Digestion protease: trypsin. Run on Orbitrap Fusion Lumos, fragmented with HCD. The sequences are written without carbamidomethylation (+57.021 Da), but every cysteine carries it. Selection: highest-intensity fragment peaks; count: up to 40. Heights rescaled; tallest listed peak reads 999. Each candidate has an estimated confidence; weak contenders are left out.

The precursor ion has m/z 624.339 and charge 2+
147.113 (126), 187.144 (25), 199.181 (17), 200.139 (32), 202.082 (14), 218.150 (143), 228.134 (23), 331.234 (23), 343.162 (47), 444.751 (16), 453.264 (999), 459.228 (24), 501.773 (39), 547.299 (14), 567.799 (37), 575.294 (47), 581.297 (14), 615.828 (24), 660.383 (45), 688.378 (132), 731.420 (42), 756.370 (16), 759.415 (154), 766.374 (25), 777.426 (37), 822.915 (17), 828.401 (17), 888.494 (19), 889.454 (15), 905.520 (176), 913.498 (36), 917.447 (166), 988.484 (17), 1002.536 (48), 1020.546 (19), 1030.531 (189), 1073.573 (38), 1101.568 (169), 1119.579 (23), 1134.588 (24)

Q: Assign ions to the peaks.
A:
* 147.113 = y1+ +K
* 218.150 = y2+ +A
* 331.234 = y3+ +L
* 905.520 = y8+
* 453.264 = y8++
* 1020.546 = y9+ +D
* 1134.588 = y10+ +N
* 567.799 = y10++
* 228.134 = b2+ +IN
* 343.162 = b3+ +D
* 917.447 = b8+
* 459.228 = b8++
* 1030.531 = b9+ +L
* 1101.568 = b10+ +A
* 888.494 = y8-NH3+
* 444.751 = y8-NH3++
* 1002.536 = y9-H2O+
* 501.773 = y9-H2O++
* 828.401 = b7-H2O+
* 200.139 = a2+
* 889.454 = a8+
* 1073.573 = a10+
* 615.828 = prec-NH3++
* 575.294 = internal-PRYSA
* 688.378 = internal-PRYSAL

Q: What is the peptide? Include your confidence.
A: INDPRYSALAK
Assignment confidence: almost certain

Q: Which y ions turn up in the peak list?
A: y1, y2, y3, y8, y9 and y10.

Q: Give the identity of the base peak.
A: For m/z 453.264, the assignment is y8++: the last 8 residues (PRYSALAK), charge 2+.

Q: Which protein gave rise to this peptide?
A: Pre-mRNA-processing factor 40 homolog A (PRPF40A, O75400, Homo sapiens), residues 423 to 433; it is shared, with other genes numbering 1.